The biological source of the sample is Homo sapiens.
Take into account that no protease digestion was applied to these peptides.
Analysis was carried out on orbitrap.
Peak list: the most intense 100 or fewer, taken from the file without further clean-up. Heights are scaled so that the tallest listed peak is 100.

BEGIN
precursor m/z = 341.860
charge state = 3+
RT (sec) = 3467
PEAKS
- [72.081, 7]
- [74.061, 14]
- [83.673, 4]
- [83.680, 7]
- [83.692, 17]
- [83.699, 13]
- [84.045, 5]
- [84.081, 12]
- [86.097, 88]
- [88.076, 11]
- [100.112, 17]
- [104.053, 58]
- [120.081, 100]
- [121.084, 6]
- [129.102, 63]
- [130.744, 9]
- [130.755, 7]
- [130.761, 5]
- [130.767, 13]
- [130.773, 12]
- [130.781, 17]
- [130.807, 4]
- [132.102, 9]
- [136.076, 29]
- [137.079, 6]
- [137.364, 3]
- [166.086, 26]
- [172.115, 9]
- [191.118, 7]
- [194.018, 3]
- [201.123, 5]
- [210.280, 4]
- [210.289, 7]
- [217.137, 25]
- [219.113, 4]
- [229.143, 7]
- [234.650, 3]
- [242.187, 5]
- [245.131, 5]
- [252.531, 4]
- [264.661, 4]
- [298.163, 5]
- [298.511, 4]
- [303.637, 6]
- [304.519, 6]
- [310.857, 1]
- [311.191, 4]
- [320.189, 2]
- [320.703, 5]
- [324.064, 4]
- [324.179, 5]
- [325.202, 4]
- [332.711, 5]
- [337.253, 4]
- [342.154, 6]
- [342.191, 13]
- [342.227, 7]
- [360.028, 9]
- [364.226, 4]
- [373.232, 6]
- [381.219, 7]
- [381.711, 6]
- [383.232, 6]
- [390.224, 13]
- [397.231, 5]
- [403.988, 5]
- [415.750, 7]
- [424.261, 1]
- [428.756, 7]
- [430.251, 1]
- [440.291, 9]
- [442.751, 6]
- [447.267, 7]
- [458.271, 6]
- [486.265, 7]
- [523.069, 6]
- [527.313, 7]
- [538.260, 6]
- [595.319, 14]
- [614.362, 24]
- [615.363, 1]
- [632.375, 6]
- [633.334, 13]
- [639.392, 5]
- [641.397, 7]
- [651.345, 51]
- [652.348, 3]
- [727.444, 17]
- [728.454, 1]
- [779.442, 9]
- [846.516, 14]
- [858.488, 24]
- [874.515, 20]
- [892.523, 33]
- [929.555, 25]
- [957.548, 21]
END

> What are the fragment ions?
120.081,imm. F
86.097,imm. L/I
104.053,imm. M
651.345,y5
892.523,y7
166.086,y1
217.137,a2
858.488,b7
874.515,y7-H2O
390.224,y6(2+)
633.334,y5-H2O
84.081,imm. K-NH3
779.442,y6
486.265,int. IRSE
381.219,y6-H2O(2+)
373.232,b3
381.711,y6-NH3(2+)
538.260,y4
121.084,imm. F iso1
84.045,imm. E-H2O
242.187,int. LK
245.131,b2
652.348,y5 iso1
234.650,b4-H2O(2+)

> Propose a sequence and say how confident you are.
- MLKIRSEF (almost certain, 98%)

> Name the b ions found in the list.
b2, b3 and b7.

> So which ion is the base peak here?
m/z 120.081 is due to imm. F, that is, the immonium ion of phenylalanine.

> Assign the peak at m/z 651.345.
Ion y5 is the peak at m/z 651.345: the last 5 residues (IRSEF), charge 1+.